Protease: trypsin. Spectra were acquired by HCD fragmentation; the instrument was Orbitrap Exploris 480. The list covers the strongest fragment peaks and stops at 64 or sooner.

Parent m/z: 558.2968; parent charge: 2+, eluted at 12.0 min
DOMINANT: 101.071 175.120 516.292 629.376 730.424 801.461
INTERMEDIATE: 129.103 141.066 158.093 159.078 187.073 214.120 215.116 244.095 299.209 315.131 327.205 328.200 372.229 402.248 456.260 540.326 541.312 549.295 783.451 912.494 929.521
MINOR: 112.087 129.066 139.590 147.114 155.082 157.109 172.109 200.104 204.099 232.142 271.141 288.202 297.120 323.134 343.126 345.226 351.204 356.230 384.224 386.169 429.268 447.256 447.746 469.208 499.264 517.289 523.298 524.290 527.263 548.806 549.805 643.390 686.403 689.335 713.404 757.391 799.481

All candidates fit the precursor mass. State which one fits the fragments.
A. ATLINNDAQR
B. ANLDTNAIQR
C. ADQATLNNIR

C; ADQATLNNIR.

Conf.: high, 99%
Fragment matches: Q immonium at 101.071, R-NH3 immonium at 112.087, y1-H2O at 157.109, y1-NH3 at 158.093, a2 at 159.078, int QA-CO at 172.109, y1 at 175.120, b2 at 187.073, int QA at 200.104, int DQ at 244.095, y2 at 288.202, b3-H2O at 297.120, b3 at 315.131, b4 at 386.169, y3 at 402.248, y8-H2O²⁺ at 456.260, b5-H2O at 469.208, y4-NH3 at 499.264, y4 at 516.292, precursor-H2O²⁺ at 549.295, y5 at 629.376, y6-NH3 at 713.404, y6 at 730.424, y7-H2O at 783.451, y7 at 801.461, y8-NH3 at 912.494, y8 at 929.521